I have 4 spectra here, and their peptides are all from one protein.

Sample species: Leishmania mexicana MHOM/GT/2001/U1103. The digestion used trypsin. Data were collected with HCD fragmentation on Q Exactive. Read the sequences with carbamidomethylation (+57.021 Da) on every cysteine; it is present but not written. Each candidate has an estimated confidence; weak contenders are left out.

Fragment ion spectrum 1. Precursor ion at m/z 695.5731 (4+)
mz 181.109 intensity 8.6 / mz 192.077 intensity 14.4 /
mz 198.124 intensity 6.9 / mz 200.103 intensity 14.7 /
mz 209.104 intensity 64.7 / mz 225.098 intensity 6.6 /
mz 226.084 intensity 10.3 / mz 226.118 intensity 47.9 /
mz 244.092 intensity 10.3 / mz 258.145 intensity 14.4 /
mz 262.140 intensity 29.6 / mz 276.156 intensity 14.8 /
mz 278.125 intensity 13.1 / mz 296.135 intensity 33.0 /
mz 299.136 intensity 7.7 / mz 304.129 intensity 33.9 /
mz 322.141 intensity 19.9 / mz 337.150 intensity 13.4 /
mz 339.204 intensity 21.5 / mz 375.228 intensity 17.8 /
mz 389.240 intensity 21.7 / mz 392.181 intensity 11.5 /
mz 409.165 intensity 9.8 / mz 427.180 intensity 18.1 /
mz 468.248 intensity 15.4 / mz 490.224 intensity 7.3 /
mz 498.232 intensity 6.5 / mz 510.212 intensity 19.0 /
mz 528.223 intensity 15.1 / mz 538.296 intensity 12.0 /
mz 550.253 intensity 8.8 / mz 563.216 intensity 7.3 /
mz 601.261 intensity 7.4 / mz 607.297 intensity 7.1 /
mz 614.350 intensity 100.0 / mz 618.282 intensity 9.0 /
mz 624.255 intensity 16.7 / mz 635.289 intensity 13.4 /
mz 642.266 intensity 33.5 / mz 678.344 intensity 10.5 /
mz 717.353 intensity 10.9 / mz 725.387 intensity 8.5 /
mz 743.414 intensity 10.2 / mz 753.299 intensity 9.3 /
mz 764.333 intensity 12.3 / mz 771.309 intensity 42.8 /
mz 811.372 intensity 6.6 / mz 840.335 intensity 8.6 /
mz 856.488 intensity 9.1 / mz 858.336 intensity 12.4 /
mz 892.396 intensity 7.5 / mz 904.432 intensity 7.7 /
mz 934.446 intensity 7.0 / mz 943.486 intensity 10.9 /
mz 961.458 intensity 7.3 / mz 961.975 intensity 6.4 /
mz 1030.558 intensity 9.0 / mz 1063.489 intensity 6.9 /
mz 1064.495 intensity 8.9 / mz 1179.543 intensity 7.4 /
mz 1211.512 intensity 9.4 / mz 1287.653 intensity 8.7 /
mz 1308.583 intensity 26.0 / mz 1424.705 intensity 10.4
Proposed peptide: AHSMTNESPSNQAHEQSSLEPQLEK
Posterior probability: 99%
Fragment ions:
614.350  y5
209.104  b2
226.118  int. PQ
771.309  b7
642.266  b6
296.135  b3
1308.583  b24-17^2+
389.240  y3
339.204  int. PQL
510.212  b5-18
427.180  b4
624.255  b6-18
468.248  int. LEPQ
528.223  b5
276.156  y2
200.103  int. QA
258.145  y2-18
635.289  int. PSNQAH
278.125  b3-18
858.336  b8
1424.705  y12
244.092  int. NE
226.084  int. NE-18
409.165  b4-18
753.299  b7-18
856.488  y7
1287.653  y11
840.335  b8-18
181.109  a2
725.387  y6-18
299.136  int. PSN
904.432  y16-17^2+
961.458  y17^2+
198.124  int. PQ-28
225.098  int. HS
498.232  int. PSNQA

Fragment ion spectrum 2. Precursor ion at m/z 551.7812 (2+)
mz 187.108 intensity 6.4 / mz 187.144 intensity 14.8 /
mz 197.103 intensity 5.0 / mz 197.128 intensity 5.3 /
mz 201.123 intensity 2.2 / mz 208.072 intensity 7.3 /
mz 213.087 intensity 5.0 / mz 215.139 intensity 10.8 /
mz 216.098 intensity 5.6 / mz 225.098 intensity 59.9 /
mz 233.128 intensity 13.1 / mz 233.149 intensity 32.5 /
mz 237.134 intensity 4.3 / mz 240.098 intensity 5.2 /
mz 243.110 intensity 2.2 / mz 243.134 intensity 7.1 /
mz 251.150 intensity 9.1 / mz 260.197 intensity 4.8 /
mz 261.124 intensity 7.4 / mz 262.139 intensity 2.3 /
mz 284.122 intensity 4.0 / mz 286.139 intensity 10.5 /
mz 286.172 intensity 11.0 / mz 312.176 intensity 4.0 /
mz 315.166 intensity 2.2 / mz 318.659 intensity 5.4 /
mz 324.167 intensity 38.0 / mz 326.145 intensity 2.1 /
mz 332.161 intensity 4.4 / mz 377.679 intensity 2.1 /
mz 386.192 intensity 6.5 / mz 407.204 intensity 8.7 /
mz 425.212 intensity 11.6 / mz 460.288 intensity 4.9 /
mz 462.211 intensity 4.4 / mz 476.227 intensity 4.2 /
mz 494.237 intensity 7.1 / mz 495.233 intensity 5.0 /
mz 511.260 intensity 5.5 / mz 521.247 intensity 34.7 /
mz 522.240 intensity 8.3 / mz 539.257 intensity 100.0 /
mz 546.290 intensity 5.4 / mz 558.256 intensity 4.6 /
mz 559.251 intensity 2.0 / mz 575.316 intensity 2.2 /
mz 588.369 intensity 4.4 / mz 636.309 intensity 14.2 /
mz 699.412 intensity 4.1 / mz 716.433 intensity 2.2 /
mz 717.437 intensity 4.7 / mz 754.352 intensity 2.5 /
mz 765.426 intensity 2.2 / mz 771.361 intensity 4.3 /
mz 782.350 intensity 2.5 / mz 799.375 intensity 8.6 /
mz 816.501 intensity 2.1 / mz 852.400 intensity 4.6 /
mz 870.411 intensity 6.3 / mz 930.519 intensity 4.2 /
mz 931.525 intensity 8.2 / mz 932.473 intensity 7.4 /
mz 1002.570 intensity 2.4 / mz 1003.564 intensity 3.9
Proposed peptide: SHVTNPYATL
Posterior probability: 99%
Fragment ions:
539.257  b5
225.098  b2
324.167  b3
521.247  b5-18
233.149  y2
636.309  b6
425.212  b4
215.139  y2-18
407.204  b4-18
799.375  b7
261.124  b5-18^2+
870.411  b8
216.098  int. TN
511.260  a5
546.290  y5-18
318.659  b6^2+
197.103  a2
852.400  b8-18
332.161  int. PYA
237.134  int. HV
782.350  b7-17
315.166  int. VTN
201.123  int. VT

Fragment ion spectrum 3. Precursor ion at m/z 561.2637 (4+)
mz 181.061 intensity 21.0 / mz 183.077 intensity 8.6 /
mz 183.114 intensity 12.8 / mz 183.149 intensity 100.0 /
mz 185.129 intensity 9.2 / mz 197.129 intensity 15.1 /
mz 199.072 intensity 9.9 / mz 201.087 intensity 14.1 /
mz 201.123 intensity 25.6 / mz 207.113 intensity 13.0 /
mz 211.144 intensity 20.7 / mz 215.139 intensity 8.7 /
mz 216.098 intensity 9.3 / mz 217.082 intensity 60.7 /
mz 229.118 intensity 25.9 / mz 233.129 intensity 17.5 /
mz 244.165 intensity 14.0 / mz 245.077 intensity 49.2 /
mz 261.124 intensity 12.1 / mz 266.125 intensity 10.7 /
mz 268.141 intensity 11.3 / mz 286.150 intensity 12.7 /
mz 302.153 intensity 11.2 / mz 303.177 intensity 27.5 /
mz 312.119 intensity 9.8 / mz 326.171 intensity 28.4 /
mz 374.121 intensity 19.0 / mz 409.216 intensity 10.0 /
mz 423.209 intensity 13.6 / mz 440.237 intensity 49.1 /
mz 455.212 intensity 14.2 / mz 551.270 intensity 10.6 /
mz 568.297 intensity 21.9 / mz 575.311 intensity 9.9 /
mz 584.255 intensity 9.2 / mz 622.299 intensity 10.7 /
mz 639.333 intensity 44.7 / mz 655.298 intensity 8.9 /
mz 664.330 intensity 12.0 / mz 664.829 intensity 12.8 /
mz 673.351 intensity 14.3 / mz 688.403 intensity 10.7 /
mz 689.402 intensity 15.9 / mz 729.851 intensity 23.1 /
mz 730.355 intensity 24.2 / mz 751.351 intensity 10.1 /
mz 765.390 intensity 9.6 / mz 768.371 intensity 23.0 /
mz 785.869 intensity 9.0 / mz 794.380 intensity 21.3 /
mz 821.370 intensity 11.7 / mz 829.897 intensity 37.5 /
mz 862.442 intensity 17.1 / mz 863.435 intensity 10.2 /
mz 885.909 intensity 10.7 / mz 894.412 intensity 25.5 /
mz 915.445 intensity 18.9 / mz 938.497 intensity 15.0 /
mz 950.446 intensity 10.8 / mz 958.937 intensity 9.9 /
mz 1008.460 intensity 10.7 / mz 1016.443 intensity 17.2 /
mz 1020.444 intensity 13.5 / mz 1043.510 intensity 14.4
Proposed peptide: PLDEEAEMQRQFEAQHQR
Posterior probability: 99%
Fragment ions:
183.149  a2
217.082  int. DE-28
245.077  int. DE
440.237  y3
639.333  y5
829.897  y13^2+
326.171  b3
303.177  y2
229.118  int. LD
201.123  int. LD-28
894.412  y14^2+
730.355  y11^2+ iso1
729.851  y11^2+
768.371  y6
568.297  y4
794.380  y12^2+
211.144  b2
374.121  int. DEE
915.445  y7
1016.443  y16^2+
1043.510  y8
455.212  b4
201.087  int. EA
423.209  y3-17
664.829  y10^2+ iso1
286.150  y2-17
664.330  y10^2+
821.370  y13-17^2+
885.909  y14-17^2+
266.125  int. QH
622.299  y5-17
551.270  y4-17
751.351  y6-17
958.937  y15^2+
584.255  b5
785.869  y12-17^2+
655.298  b6
183.077  int. EA-18

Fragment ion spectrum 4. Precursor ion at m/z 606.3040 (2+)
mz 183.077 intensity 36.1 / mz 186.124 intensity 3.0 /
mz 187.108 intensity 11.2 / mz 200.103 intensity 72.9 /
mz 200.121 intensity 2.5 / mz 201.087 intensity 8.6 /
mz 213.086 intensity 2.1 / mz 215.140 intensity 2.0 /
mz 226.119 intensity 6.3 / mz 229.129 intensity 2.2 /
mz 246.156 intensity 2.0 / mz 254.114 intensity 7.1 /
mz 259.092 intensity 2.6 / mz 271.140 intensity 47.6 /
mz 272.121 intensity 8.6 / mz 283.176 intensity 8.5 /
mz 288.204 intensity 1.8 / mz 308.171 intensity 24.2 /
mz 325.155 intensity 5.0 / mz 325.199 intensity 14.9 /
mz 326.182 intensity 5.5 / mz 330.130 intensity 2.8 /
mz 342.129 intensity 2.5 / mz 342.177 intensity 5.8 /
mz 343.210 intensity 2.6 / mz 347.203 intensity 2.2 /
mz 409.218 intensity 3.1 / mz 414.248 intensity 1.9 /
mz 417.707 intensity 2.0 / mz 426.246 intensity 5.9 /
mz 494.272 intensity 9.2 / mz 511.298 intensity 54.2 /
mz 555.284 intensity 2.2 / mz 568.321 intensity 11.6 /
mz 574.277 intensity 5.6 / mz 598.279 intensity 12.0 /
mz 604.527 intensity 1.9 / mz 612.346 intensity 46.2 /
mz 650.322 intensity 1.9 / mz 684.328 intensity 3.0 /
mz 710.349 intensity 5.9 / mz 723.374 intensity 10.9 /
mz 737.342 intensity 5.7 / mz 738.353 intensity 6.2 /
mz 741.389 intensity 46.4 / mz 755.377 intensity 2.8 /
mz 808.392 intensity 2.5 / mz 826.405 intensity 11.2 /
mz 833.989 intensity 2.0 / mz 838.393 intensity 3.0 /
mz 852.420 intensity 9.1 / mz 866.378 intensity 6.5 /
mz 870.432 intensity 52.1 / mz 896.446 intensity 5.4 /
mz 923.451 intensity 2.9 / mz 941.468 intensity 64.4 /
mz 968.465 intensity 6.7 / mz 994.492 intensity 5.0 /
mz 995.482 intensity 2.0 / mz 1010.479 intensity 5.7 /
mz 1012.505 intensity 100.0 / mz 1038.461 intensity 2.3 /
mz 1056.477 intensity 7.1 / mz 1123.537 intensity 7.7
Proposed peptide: AQAAEETPARPA
Posterior probability: 99%
Fragment ions:
1012.505  y10
200.103  b2
941.468  y9
511.298  y5
870.432  y8
271.140  b3
741.389  y7
612.346  y6
183.077  b2-17
325.199  y3-18
187.108  y2
723.374  y7-18
494.272  y5-17
852.420  y8-18
201.087  int. AE
1123.537  y11-17
254.114  b3-17
426.246  int. TPAR
342.177  b4
326.182  y3-17
994.492  y10-18
923.451  y9-18
330.130  int. AEE
343.210  y3
259.092  int. EE
995.482  y10-17
414.248  y4

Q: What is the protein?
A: Uncharacterized protein (LMXM_04_0050, E9AJY9).

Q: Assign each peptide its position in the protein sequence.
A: AHSMTNESPSNQAHEQSSLEPQLEK (10-34), AQAAEETPARPA (260-271), PLDEEAEMQRQFEAQHQR (283-300), SHVTNPYATL (480-489).

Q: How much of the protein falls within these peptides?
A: 65 of 524 residues (12%).